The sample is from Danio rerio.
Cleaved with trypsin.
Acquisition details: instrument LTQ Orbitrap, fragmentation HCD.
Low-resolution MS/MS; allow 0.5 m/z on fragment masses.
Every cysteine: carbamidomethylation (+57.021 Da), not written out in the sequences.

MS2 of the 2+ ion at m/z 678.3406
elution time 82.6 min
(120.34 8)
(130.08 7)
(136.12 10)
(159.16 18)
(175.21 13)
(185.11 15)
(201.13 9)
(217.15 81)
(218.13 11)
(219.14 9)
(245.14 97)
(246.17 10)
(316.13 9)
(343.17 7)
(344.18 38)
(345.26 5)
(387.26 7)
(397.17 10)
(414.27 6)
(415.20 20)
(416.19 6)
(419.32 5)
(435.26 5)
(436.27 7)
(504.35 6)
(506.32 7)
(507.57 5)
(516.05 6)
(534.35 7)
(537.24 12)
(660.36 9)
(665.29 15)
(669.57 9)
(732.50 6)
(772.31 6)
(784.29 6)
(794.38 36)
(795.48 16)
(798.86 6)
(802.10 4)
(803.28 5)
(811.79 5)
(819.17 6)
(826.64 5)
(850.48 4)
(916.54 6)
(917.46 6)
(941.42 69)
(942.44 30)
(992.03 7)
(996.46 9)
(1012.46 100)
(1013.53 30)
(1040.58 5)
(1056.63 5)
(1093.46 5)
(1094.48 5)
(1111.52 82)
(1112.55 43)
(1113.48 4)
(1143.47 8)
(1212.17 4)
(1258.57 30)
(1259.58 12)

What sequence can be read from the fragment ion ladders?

A neutral mass of 1354.667 Da follows from the precursor at m/z 678.3406 with charge 2+.

With water plus a proton (19.018) as the starting point, the y ladder from the C-terminus reads:
y1 175.21: +156.19 = R
y3 436.27: +261.06 = a gap, perhaps C(+57.02) + T, or F + N, or M(+15.99) + N
y4 537.24: +100.97 = T
y5 665.29: +128.05 = K/Q
y6 794.38: +129.09 = E
y7 941.42: +147.04 = F
y8 1012.46: +71.04 = A
y9 1111.52: +99.06 = V
y10 1258.57: +147.05 = F
MH+ minus the last y ion: 97.10 = P

We read the b series from the N-terminus, starting from a proton (1.007):
b2 245.14: +244.13 = a gap, perhaps D + E, or F + P, or L/I + M, or M(+15.99) + P
b3 344.18: +99.04 = V
b4 415.20: +71.02 = A

Result: PFVAFE(K/Q)T(261.06 Da)R, incomplete where a mass is shown.

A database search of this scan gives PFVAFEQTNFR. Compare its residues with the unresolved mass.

261.06: NF, 261.111 by calculation
Total: 1354.667 Da calculated, 1354.667 Da from the precursor.

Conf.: secure
Annotated peaks: 175.21 is y1, 436.27 is y3, 537.24 is y4, 665.29 is y5, 794.38 is y6, 941.42 is y7, 1012.46 is y8, 1111.52 is y9, 1258.57 is y10, 245.14 is b2, 344.18 is b3, 415.20 is b4, 1093.46 is y9-18, 397.17 is b4-18, 217.15 is a2, 316.13 is a3, 387.26 is a4, 534.35 is a5, 669.57 is precursor-18^2, 416.19 is b4 M+1, 795.48 is y6 M+1, 942.44 is y7 M+1, 1013.53 is y8 M+1, 1112.55 is y9 M+1, 1259.58 is y10 M+1